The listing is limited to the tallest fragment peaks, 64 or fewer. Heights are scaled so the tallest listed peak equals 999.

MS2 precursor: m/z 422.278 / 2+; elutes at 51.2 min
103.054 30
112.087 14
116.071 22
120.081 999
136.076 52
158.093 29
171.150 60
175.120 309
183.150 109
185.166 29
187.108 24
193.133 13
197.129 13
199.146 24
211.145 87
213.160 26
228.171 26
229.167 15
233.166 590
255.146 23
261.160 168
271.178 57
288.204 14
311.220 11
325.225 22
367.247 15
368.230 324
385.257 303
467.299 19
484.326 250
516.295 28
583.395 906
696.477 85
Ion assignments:
m/z 175.12: y1
m/z 288.20: y2
m/z 385.26: y3
m/z 484.33: y4
m/z 583.40: y5
m/z 696.48: y6
m/z 261.16: b2
m/z 158.09: y1-17
m/z 271.18: y2-17
m/z 367.25: y3-18
m/z 368.23: y3-17
m/z 467.30: y4-17
m/z 233.17: a2
m/z 171.15: VV-28 internal
m/z 183.15: PL-28 internal
m/z 185.17: IV-28 internal
m/z 197.13: VP internal
m/z 199.15: VV internal
m/z 211.15: PL internal
m/z 213.16: IV internal
m/z 112.09: immonium R-17
m/z 120.08: immonium F
ID: FIVVPLR - high
Modifications: none
Elemental formula: C42H70N10O8
Theoretical neutral mass: 842.5378 Da
Share of listed intensity explained: 94%
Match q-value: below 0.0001

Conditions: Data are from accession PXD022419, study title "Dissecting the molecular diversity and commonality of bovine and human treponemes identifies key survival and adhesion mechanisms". Proteolysis was carried out with trypsin. MS used: Q Exactive.